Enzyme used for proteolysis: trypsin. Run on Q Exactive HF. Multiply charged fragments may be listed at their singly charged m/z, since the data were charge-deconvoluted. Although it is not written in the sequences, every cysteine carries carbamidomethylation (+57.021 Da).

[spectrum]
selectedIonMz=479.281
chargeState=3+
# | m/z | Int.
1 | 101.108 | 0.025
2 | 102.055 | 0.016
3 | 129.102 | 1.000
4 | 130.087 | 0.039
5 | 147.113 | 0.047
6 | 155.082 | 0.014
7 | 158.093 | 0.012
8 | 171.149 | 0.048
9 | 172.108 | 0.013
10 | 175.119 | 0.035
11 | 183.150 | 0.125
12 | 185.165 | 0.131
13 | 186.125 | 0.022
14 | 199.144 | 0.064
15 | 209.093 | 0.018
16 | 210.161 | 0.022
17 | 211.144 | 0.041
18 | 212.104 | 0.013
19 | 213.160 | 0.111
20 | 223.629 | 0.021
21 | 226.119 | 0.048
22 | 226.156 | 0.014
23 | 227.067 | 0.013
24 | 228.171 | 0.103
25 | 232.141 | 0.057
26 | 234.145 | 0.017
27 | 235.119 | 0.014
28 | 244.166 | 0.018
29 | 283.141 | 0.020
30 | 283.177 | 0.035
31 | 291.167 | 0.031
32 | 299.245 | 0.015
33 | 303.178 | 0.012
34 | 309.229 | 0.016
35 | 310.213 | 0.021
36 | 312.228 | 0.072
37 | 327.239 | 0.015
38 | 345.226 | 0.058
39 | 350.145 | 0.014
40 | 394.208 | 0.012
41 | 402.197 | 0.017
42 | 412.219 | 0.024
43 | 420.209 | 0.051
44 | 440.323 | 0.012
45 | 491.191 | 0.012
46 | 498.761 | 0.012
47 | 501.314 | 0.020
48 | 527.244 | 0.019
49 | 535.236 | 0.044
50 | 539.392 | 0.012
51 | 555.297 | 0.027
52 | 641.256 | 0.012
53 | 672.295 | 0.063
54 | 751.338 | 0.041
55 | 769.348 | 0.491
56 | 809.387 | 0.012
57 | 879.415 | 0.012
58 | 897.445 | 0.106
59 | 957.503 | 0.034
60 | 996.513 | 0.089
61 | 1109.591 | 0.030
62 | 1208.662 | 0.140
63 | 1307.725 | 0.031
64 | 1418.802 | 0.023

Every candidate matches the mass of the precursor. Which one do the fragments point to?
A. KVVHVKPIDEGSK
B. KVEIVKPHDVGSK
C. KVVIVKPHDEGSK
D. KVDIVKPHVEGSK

Pick C, KVVIVKPHDEGSK.

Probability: 0.99
Peak annotations: {"a_1": 101.108, "imm(E)": 102.055, "y_1-18": 129.102, "y_1-17": 130.087, "y_1": 147.113, "int(VV-28)": 171.149, "int(VI-28)": 185.165, "int(VV)": 199.144, "b_2-18": 210.161, "b_2-17": 211.144, "int(VI)": 213.160, "int(KP)": 226.156, "b_2": 228.171, "y_2": 234.145, "int(PH)": 235.119, "y_3": 291.167, "a_3": 299.245, "b_3-18": 309.229, "b_3-17": 310.213, "int(VVI)": 312.228, "b_3": 327.239, "int(PHD)": 350.145, "y_4-18": 402.197, "y_4": 420.209, "b_4": 440.323, "y_9(2+)": 498.761, "y_5": 535.236, "b_5": 539.392, "y_10(2+)": 555.297, "y_6": 672.295, "y_7-18": 751.338, "y_7": 769.348, "y_8": 897.445, "y_9": 996.513, "y_10": 1109.591, "y_11": 1208.662, "y_12": 1307.725}